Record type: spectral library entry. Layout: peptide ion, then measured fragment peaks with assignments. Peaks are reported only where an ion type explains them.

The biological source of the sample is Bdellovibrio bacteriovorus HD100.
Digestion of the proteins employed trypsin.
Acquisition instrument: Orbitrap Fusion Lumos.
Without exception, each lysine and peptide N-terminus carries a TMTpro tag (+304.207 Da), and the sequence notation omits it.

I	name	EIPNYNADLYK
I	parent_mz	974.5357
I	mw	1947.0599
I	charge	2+
# m/z (Th)  Height  ion
305.214  13  whole tag
406.262  10  a1
434.257  100  b1
451.320  43  y1
489.207  6  PNYN internal
519.346  25  a2
547.340  71  b2
614.384  26  y2
675.275  7  PNYNAD internal
701.370  6  y9++
727.466  37  y3
758.437  14  b4
842.494  10  y4
893.506  4  a5
913.531  10  y5
921.498  10  b5
966.026  9  prec-NH3++
1027.575  13  y6
1106.574  5  b7
1190.634  10  y7
1221.606  16  b8
1334.684  7  b9
1401.735  49  y9
1497.754  6  b10
Estimated confidence: near certain, 99%

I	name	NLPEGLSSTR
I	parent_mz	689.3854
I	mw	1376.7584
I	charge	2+
# m/z (Th)  Height  ion
259.140  11  y2-NH3
284.123  8  PEG internal
305.213  17  whole tag
346.171  8  y3-NH3
363.198  7  y3
391.262  9  a1
397.209  5  LPEG internal
419.258  71  b1
433.201  4  y4-NH3
450.228  8  y4
484.240  7  PEGLS internal
504.346  25  a2
532.341  67  b2
620.335  79  y6
680.382  20  prec-H2O++
680.872  24  prec-NH3++
758.437  27  b4
815.458  38  b5
829.407  20  y8-NH3
846.429  100  y8
900.545  6  a6
928.542  20  b6
959.510  42  y9
997.554  5  b7-H2O
1015.571  9  b7
Estimated confidence: near certain, 99%

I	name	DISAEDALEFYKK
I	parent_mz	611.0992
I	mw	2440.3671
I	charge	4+
# m/z (Th)  Height  ion
120.081  15  F immonium
316.113  32  AED internal
420.241  38  b1
442.314  56  y2++
451.318  56  y1
523.845  85  y3++
533.325  51  b2
597.380  100  y4++
602.346  39  b3-H2O
620.357  78  b3
652.896  23  y5-H2O++
661.901  80  y5++
663.398  17  a4
673.383  15  b4-H2O
691.391  66  b4
718.440  19  y6++
820.436  22  b5
935.459  51  b6
1006.500  52  b7
Estimated confidence: near certain, 99%

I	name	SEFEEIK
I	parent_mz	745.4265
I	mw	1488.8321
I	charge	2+
# m/z (Th)  Height  ion
305.216  25  whole tag
392.249  16  b1
451.322  98  y1
493.298  11  a2
521.290  33  b2
564.405  30  y2
668.359  21  b3
693.449  21  y3
736.416  40  prec-H2O++
797.405  26  b4
822.496  18  y4
898.450  9  a5
926.444  100  b5
969.568  12  y5
1039.529  43  b6
Estimated confidence: near certain, 98%